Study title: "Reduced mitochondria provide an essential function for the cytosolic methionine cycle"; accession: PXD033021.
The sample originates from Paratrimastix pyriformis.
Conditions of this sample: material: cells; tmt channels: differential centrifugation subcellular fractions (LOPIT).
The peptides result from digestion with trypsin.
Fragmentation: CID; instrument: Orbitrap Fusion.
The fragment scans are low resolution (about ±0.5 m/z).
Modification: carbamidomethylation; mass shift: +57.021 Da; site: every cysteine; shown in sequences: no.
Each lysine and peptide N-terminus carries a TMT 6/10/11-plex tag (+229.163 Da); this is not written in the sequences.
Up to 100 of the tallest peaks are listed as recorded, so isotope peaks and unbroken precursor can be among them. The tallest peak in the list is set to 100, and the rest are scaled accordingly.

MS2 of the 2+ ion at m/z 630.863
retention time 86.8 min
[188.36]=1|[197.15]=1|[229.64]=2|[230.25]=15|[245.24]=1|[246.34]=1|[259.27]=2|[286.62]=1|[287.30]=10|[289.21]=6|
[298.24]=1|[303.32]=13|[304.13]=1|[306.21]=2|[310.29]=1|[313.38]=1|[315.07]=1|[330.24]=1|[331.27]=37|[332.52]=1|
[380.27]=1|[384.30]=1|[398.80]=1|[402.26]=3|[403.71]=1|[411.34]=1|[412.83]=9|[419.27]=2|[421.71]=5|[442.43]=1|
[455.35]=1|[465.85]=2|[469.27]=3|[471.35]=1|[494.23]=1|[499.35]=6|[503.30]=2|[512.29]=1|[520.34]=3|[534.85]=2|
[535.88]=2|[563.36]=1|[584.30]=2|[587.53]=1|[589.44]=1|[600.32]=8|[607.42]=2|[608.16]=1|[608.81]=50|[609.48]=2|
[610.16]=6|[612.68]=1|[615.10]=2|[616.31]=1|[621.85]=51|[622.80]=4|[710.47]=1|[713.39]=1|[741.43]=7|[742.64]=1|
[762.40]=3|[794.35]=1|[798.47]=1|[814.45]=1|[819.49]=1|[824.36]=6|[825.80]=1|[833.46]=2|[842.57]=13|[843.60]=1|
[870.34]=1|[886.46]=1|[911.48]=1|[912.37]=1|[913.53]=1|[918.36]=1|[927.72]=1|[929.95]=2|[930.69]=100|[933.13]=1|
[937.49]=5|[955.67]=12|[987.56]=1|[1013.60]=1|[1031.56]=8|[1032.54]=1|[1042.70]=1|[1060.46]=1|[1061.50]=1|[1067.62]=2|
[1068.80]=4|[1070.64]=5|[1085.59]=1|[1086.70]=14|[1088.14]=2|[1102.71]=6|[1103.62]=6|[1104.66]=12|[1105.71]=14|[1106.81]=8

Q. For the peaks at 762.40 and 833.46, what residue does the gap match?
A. gap=71.06; residue=alanine (A); residue mass=71.04

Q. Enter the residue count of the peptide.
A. It has 9 residues.

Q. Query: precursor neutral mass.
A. In daltons, 1259.711, from (m/z − 1.00728) × 2.

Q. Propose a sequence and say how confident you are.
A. TPAEITIMR
Match confidence: high, 99%

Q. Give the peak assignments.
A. 289.21 [y(2)-NH3+], 303.32 [a(1)+], 331.27 [b(1)+], 402.26 [y(3)-NH3+], 499.35 [b(3)+], 520.34 [y(4)+], 621.85 [p-H2O++], 741.43 [b(5)+], 762.40 [y(6)+], 833.46 [y(7)+], 842.57 [b(6)+], 843.60 [b(6)+ M+1], 930.69 [y(8)+], 937.49 [b(7)-H2O+], 955.67 [b(7)+], 1068.80 [b(8)-H2O+], 1086.70 [b(8)+]